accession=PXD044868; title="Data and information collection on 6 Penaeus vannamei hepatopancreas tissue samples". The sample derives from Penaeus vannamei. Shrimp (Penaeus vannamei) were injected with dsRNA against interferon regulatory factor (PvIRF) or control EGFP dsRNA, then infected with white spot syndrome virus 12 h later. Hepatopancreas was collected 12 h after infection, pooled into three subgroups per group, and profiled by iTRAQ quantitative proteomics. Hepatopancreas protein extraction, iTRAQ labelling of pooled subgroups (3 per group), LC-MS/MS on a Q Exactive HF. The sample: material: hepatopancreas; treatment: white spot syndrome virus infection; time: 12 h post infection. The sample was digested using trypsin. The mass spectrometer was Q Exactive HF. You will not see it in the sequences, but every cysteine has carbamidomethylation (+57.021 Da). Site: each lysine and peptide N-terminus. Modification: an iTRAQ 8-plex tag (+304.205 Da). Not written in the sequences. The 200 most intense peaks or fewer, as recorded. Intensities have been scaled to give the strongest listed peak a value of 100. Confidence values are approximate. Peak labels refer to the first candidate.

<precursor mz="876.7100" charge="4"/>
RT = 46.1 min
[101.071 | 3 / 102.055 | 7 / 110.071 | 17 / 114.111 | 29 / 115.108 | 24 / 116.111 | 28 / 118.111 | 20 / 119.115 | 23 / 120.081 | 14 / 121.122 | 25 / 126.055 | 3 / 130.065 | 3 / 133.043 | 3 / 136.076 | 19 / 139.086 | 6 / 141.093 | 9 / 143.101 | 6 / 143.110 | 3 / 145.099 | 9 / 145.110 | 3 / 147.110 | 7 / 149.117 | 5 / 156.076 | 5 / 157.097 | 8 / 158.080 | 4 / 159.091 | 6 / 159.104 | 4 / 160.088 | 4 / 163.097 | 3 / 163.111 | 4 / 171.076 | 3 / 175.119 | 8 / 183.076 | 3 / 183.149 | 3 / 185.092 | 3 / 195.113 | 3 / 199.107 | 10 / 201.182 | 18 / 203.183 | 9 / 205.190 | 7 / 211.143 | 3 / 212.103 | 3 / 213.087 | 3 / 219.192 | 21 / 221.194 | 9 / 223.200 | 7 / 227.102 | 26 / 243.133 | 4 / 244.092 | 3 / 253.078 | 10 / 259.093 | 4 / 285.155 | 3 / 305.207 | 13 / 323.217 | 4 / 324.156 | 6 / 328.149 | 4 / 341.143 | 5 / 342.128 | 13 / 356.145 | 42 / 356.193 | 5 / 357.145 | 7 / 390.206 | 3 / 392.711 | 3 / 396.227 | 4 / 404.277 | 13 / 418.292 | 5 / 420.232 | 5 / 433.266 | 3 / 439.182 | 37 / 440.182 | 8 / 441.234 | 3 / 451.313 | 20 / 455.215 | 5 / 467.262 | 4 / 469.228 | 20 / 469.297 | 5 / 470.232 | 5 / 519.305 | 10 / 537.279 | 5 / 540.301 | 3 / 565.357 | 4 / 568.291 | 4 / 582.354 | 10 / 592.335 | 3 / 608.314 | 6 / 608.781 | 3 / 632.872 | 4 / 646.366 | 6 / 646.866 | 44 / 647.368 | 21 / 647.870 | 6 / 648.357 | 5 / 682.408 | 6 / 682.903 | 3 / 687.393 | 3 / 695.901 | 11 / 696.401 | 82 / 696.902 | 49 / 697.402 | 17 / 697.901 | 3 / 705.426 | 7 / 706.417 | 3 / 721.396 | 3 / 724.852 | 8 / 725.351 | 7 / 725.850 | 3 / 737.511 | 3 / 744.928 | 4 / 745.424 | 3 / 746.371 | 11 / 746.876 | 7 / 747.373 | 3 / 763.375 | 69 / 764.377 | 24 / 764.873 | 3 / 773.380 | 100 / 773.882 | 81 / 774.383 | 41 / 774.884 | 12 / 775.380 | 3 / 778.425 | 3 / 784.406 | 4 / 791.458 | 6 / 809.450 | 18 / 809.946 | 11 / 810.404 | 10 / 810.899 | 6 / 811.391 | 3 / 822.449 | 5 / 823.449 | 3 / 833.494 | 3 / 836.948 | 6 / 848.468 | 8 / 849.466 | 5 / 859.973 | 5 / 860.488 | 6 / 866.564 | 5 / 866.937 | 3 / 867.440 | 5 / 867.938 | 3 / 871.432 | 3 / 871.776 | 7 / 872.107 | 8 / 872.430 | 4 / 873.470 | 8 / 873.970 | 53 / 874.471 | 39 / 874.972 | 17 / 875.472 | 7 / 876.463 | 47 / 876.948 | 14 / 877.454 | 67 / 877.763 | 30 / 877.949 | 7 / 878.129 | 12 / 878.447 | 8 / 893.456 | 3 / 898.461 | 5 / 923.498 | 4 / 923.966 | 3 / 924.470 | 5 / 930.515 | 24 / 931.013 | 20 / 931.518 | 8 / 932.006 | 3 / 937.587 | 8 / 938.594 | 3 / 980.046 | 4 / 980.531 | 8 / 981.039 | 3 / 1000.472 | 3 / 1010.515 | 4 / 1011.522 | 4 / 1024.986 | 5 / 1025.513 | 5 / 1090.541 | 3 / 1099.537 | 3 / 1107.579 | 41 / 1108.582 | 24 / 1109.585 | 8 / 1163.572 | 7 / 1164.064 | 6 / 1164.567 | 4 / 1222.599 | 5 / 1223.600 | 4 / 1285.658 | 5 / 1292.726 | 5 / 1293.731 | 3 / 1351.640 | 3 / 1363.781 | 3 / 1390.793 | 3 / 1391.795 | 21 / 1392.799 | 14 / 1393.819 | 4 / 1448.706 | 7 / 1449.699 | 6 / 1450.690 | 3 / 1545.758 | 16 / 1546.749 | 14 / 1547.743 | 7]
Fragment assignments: [(102.06, "immonium E"), (114.11, "reporter"), (115.11, "reporter"), (116.11, "reporter"), (118.11, "reporter"), (119.12, "reporter"), (121.12, "reporter"), (157.10, "internal PS-28"), (175.12, "y1"), (185.09, "internal PS"), (195.11, "internal PP"), (199.11, "internal PE-28"), (213.09, "internal DP"), (227.10, "internal PE"), (243.13, "internal EL"), (259.09, "internal EE"), (324.16, "internal PPE"), (342.13, "internal PED"), (356.15, "internal PEE"), (357.15, "internal PEE+i"), (390.21, "y3"), (439.18, "internal PPED"), (440.18, "internal PPED+i"), (455.22, "internal PEEV"), (469.23, "internal PEEL"), (469.30, "b3^2"), (470.23, "internal PEEL+i"), (537.28, "y4"), (582.35, "b5^2"), (608.31, "y5"), (646.87, "b6^2"), (647.37, "b6^2+i"), (647.87, "b6^2+2i"), (687.39, "b7-18^2"), (696.40, "b7^2"), (696.90, "b7^2+i"), (697.40, "b7^2+2i"), (697.90, "b7^2+3i"), (721.40, "y6"), (724.85, "y13^2"), (725.35, "y13^2+i"), (725.85, "y13^2+2i"), (737.51, "b1"), (744.93, "b8^2"), (745.42, "b8^2+i"), (773.38, "y14^2"), (773.88, "y14^2+i"), (774.38, "y14^2+2i"), (774.88, "y14^2+3i"), (809.45, "b9^2"), (809.95, "b9^2+i"), (822.45, "y7"), (823.45, "y7+i"), (866.56, "b2"), (873.97, "b10^2"), (874.47, "b10^2+i"), (874.97, "b10^2+2i"), (875.47, "b10^2+3i"), (923.50, "y8"), (930.52, "b11^2"), (931.01, "b11^2+i"), (931.52, "b11^2+2i"), (937.59, "b3"), (938.59, "b3+i"), (980.05, "b12^2"), (1010.52, "y9"), (1011.52, "y9+i"), (1090.54, "y10-17"), (1107.58, "y10"), (1108.58, "y10+i"), (1109.59, "y10+2i"), (1222.60, "y11"), (1223.60, "y11+i"), (1292.73, "b6"), (1293.73, "b6+i"), (1351.64, "y12"), (1391.80, "b7"), (1392.80, "b7+i"), (1448.71, "y13"), (1449.70, "y13+i"), (1450.69, "y13+2i"), (1545.76, "y14"), (1546.75, "y14+i"), (1547.74, "y14+2i")]
Putative peptide: KEAPEEVPEELVPPEDPSTTLAFTNR [0.99]
Mods: only the fixed ones; Theoretical neutral mass: 3502.8293 Da; Error: -5.2 ppm; Intensity explained: 60%; Taxon: Penaeus vannamei; Precursor neutral mass: 3502.811 Da; Order not fixed by the main ion series: P4-E5, T24-N25